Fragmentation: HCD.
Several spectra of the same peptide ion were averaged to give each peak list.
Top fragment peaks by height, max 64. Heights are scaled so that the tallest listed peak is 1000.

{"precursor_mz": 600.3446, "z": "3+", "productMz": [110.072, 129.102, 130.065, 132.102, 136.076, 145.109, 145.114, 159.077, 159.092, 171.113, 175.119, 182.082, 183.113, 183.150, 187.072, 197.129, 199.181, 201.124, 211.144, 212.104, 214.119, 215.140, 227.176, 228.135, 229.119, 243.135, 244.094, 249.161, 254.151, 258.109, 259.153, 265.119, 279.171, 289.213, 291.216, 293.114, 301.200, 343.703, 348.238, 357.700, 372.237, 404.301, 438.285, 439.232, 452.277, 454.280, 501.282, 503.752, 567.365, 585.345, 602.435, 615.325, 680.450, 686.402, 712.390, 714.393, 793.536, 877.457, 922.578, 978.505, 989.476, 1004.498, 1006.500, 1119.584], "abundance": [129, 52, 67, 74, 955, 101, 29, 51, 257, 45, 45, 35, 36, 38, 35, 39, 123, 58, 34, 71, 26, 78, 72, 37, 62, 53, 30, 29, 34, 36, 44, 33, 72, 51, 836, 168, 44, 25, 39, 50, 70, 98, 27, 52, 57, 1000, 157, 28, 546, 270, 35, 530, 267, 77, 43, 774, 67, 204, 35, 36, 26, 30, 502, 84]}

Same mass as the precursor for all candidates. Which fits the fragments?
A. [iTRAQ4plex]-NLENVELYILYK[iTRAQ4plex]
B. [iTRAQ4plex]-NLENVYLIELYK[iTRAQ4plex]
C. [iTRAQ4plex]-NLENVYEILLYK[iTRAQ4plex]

The peptide is [iTRAQ4plex]-NLENVYEILLYK[iTRAQ4plex] (C). How many b and y ions does each candidate match? 10 for A, 10 for B and 14 for C.

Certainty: 99%
Peak identities: 136.076: immonium Y, 145.109: whole tag, 199.181: int(IL-28), 214.119: int(NV), 215.140: int(LE-28), 227.176: int(IL), 243.135: int(LE), 244.094: int(EN), 259.153: b1, 265.119: int(YE-28), 291.216: y1, 293.114: int(YE), 372.237: b2, 454.280: y2, 501.282: b3, 567.365: y3, 615.325: b4, 680.450: y4, 686.402: a5, 714.393: b5, 793.536: y5, 877.457: b6, 922.578: y6, 978.505: a7, 989.476: b7-17, 1006.500: b7, 1119.584: b8